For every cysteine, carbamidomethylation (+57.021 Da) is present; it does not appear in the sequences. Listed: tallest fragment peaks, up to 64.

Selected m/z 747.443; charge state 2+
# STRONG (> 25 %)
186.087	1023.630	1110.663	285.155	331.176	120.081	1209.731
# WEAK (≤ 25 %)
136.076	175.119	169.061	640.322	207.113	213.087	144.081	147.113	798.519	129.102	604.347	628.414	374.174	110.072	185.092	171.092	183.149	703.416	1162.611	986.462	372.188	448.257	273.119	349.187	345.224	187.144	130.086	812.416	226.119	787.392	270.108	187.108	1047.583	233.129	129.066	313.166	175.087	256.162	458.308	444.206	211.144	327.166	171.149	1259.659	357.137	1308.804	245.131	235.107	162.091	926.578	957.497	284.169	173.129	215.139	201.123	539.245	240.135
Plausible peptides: {"GQVVSPQGLGIIGIR": "99%"}
PTMs: none
Formula: C66H116N20O19
Calculated monoisotopic mass: 1492.8726 Da
Bond coverage: 10 of 14
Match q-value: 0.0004
Observed mass: 1492.871 Da
Fragment annotation: 175.119 = y1, 345.224 = y3, 458.308 = y4, 628.414 = y6, 798.519 = y8, 926.578 = y9, 1023.630 = y10, 1110.663 = y11, 1209.731 = y12, 1308.804 = y13, 186.087 = b2, 285.155 = b3, 169.061 = b2-NH3, 185.092 = internal SP, 187.108 = internal VS, 226.119 = internal PQ

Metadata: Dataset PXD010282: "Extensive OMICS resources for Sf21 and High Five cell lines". Species in the dataset: Spodoptera frugiperda and Trichoplusia ni. Recorded for this sample: strain: Sf21; material: cells; extract: tryptic peptides, high pH reversed-phase prefractionated; method: MaxQuant Andromeda peak list, HCD FTMS. The digesting enzyme was trypsin. Multiply charged fragments may be listed at their singly charged m/z, since the data were charge-deconvoluted.